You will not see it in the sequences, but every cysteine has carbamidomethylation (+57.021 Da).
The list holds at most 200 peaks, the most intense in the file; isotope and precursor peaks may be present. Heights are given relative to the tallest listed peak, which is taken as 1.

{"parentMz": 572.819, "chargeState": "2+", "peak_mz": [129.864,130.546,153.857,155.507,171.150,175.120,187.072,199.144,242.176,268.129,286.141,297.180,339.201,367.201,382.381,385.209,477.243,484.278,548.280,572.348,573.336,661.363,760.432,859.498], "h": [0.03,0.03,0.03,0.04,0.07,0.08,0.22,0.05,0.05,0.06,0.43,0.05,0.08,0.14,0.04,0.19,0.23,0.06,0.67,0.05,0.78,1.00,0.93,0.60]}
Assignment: EGVVVLASTNR
Probability: 99%
Mods: none; Chemical formula: C48H85N15O17; Matched intensity: 80%; Bond coverage: 7 of 10; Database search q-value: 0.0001; Precursor neutral mass: 1143.623 Da
Fragment ions:
  661.363 y6+
  760.432 y7+
  548.280 y5+
  859.498 y8+
  286.141 b3+
  477.243 y4+
  187.072 b2+
  385.209 b4+
  367.201 b4-H2O+
  175.120 y1+
  171.150 int VV-CO
  268.129 b3-H2O+
  484.278 b5+
  199.144 int VV

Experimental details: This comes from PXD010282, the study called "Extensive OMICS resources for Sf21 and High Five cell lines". Organisms in this study: Spodoptera frugiperda and Trichoplusia ni. The peptides result from digestion with trypsin. Peaks come from MaxQuant's processed lists, in which most multiply charged fragments are given as 1+.